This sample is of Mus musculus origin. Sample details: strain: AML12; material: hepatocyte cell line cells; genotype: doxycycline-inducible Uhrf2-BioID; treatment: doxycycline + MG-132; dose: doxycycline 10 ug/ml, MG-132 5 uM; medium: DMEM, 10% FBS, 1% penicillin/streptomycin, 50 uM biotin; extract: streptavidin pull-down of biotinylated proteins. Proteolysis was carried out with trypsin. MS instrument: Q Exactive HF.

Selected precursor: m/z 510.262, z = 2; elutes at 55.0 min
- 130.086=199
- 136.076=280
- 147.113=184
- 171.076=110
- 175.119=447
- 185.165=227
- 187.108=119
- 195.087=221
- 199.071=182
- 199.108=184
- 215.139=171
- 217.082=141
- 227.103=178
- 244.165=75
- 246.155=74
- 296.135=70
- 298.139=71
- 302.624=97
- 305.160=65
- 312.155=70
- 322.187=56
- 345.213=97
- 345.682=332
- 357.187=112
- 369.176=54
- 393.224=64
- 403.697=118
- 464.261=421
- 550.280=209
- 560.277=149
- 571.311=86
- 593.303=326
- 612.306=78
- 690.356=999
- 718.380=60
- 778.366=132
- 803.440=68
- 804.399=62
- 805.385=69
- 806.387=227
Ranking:
1) ESLPEAAFR - 99%
Modified residues: none; Chemical formula: C45H70N12O15; Monoisotopic mass: 1018.5084 Da; Cleavages seen: 7 of 8; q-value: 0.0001; From protein: Protein TASOR 2 (Tasor2, Q5DTT3); Protein's organism: Mus musculus; Precursor neutral mass: 1018.509 Da; Residues whose order the peaks leave open: E1-S2
Marked peaks:
- 130.086=199 "unassigned"
- 136.076=280 "unassigned"
- 147.113=184 "unassigned"
- 171.076=110 "unassigned"
- 175.119=447 "y1"
- 185.165=227 "unassigned"
- 187.108=119 "unassigned"
- 195.087=221 "unassigned"
- 199.071=182 "b2-18"
- 199.108=184 "internal PE-28"
- 215.139=171 "unassigned"
- 217.082=141 "b2"
- 227.103=178 "internal PE"
- 244.165=75 "unassigned"
- 246.155=74 "unassigned"
- 296.135=70 "unassigned"
- 298.139=71 "internal PEA"
- 302.624=97 "unassigned"
- 305.160=65 "y2-17"
- 312.155=70 "b3-18"
- 322.187=56 "y2"
- 345.213=97 "unassigned"
- 345.682=332 "y6^2"
- 357.187=112 "unassigned"
- 369.176=54 "internal PEAA"
- 393.224=64 "y3"
- 403.697=118 "unassigned"
- 464.261=421 "y4"
- 550.280=209 "unassigned"
- 560.277=149 "unassigned"
- 571.311=86 "unassigned"
- 593.303=326 "y5"
- 612.306=78 "unassigned"
- 690.356=999 "y6"
- 718.380=60 "unassigned"
- 778.366=132 "unassigned"
- 803.440=68 "y7"
- 804.399=62 "unassigned"
- 805.385=69 "unassigned"
- 806.387=227 "unassigned"